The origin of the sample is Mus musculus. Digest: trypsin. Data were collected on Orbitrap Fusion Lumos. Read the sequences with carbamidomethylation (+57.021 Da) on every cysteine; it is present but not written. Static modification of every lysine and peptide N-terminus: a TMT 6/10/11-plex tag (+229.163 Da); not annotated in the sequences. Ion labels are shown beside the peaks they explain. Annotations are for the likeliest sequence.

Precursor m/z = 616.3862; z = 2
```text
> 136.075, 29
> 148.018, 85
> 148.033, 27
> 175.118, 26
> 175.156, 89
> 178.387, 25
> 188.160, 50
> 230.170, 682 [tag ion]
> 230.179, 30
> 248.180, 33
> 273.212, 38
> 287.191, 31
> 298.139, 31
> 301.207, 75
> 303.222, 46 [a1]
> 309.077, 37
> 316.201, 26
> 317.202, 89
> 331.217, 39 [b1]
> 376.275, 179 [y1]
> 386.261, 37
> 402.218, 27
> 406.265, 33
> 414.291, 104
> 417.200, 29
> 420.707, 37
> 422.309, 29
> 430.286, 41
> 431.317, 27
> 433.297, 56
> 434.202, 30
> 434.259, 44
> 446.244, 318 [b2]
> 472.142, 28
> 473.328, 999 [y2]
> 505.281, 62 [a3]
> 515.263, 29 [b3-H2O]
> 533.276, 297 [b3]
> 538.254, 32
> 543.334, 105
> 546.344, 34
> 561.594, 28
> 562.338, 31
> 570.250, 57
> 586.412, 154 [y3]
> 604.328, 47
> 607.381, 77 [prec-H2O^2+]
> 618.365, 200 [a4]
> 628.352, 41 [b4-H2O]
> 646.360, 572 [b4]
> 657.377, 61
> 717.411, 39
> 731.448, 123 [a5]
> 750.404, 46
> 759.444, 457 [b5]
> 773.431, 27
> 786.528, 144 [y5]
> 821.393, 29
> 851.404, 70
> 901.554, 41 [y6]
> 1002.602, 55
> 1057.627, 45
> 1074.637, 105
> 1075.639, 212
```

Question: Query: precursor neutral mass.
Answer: From (m/z − 1.00728) × 2 we get 1230.758 Da.

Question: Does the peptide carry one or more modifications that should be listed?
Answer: No reportable modification.

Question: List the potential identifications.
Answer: TDSLLPK
Chance of being right: 0.98
Lower-ranked matches: nothing close

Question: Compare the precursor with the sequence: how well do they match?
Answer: The deviation from the calculated m/z of 616.3867 is -0.9 ppm.

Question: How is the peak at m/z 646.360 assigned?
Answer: That's b4 at m/z 646.360, in other words the first 4 residues (TDSL), charge 1+.